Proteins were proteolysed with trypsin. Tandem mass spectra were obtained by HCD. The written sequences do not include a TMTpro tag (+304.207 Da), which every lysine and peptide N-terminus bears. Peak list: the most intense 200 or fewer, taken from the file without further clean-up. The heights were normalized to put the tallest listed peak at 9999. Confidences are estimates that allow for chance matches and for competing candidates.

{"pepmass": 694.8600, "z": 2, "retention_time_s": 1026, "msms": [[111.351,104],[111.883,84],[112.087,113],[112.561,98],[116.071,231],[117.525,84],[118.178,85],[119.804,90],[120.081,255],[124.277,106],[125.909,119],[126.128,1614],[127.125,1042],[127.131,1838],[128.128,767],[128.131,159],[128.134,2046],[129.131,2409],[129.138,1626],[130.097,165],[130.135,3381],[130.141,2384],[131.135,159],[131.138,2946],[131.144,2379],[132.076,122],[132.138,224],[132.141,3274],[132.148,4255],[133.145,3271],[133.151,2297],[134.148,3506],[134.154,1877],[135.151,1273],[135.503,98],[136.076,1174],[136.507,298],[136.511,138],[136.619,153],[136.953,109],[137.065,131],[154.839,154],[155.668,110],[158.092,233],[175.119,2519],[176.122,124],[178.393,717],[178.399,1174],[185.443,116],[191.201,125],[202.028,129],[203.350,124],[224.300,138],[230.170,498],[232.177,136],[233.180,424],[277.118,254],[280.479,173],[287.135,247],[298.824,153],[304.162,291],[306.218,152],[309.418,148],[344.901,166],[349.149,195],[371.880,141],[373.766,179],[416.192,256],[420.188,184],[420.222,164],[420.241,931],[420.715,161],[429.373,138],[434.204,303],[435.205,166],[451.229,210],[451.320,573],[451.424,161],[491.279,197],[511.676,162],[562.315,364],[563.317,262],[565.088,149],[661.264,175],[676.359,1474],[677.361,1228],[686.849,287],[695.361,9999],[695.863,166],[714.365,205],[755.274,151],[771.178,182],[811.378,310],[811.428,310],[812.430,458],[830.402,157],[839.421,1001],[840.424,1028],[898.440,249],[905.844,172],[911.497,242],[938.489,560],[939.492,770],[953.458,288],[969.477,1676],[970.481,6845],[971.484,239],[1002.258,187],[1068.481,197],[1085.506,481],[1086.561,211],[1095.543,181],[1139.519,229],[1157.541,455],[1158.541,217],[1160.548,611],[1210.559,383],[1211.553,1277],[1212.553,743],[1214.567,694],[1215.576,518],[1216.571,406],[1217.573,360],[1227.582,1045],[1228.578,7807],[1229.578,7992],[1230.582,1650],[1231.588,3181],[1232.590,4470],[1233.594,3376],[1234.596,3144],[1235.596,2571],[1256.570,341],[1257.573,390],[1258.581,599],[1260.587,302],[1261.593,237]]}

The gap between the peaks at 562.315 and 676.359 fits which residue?
The two peaks differ by 114.044; this matches asparagine (N), residue mass 114.043.

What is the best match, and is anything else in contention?
DAANYVFER, 99%

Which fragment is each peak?
- y1, 175.119
- y2, 304.162
- y3, 451.229
- y7, 898.440
- y8, 969.477
- b1, 420.241
- b2, 491.279
- b3, 562.315
- b4, 676.359
- b5, 839.421
- b6, 938.489
- y1-NH3, 158.092
- y2-NH3, 287.135
- y3-NH3, 434.204
- a5, 811.428
- immonium R-NH3, 112.087
- immonium F, 120.081
- immonium Y, 136.076
- tag reporter, 126.128
- tag reporter, 127.125
- tag reporter, 127.131
- tag reporter, 128.128
- tag reporter, 128.131
- tag reporter, 128.134
- tag reporter, 129.131
- tag reporter, 129.138
- tag reporter, 130.135
- tag reporter, 130.141
- tag reporter, 131.135
- tag reporter, 131.138
- tag reporter, 131.144
- tag reporter, 132.138
- tag reporter, 132.141
- tag reporter, 132.148
- tag reporter, 133.145
- tag reporter, 133.151
- tag reporter, 134.148
- tag reporter, 134.154
- tag reporter, 135.151
- y1 iso1, 176.122
- y3-NH3 iso1, 435.205
- b3 iso1, 563.317
- b4 iso1, 677.361
- b5 iso1, 840.424